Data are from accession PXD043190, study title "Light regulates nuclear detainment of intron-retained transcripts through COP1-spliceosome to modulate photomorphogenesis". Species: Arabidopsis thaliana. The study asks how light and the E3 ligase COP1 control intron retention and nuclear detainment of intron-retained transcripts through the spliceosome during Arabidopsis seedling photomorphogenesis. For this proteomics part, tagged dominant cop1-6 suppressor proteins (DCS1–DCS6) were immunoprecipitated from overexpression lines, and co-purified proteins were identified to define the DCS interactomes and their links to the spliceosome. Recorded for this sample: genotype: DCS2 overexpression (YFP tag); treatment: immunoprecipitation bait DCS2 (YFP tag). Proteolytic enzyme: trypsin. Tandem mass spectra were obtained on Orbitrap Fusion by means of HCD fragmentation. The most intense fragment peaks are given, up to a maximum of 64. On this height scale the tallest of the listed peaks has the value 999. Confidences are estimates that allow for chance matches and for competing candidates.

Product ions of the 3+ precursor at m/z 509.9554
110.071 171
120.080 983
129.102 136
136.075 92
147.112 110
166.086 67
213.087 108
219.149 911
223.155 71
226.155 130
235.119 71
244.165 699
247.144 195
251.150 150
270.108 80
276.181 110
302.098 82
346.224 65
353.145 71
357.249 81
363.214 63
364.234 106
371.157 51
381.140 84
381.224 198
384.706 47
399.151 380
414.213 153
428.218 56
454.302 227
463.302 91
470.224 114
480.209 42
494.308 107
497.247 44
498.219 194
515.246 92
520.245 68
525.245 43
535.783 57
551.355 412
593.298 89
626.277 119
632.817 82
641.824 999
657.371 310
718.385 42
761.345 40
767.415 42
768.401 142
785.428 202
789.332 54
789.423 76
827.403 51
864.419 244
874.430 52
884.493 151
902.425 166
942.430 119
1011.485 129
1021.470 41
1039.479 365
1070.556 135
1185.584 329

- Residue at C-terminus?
  K, that is, lysine.

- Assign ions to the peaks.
  147.112 = y1 | 357.249 = y3 | 454.302 = y4 | 551.355 = y5 | 276.181 = y5++ | 251.150 = b2 | 364.234 = b3 | 463.302 = b4 | 864.419 = b8 | 129.102 = y1-H2O | 346.224 = b3-H2O | 223.155 = a2 | 110.071 = immonium H

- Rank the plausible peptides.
  HIIVNGDDIPPPIK
Estimated probability: 85%
Other contenders: HIIVNGDDIPPIPK [10%]
The peaks leave doubt about the order of one residue pair.

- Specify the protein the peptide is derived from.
  DEAD-box ATP-dependent RNA helicase 35 (RH35, Q9LU46), residues 133 to 146.

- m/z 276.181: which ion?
  m/z 276.181 is labelled y5++, which refers to the last 5 residues (PPPIK), charge 2+.